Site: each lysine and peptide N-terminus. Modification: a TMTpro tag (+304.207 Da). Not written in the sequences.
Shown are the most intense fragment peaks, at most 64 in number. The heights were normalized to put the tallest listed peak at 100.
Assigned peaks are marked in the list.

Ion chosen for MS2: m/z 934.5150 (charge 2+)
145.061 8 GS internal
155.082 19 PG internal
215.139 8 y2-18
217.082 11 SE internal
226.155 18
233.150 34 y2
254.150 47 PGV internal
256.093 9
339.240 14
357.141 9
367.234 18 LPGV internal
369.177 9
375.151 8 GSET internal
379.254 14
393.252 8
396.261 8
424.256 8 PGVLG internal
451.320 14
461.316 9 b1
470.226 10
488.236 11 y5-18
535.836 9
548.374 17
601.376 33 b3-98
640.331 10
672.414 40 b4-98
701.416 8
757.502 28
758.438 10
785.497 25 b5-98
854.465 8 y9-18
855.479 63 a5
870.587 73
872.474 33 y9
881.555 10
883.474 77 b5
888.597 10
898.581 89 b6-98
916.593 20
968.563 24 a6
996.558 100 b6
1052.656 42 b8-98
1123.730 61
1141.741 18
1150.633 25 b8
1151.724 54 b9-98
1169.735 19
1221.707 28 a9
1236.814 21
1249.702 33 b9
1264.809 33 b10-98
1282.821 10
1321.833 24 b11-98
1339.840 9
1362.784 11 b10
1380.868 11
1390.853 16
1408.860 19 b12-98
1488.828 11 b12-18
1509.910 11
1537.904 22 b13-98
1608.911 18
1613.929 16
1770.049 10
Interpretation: RAS(+79.97)AILPGVLGSETL [confident]
PTMs: phosphorylation on S3
Precursor error: +0.7 ppm
Matched intensity: 65%
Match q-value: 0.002
Species: Homo sapiens
Precursor neutral mass: 1867.015 Da
Termini: one end was not made by the enzyme

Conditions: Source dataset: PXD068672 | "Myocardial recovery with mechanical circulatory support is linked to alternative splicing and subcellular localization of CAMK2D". Taxon: Homo sapiens. Recorded for this sample: material: left ventricular myocardium. Cleavage enzyme: trypsin. The instrument used was Q Exactive HF-X. The software merged each recognised isotope cluster into one peak at charge 1.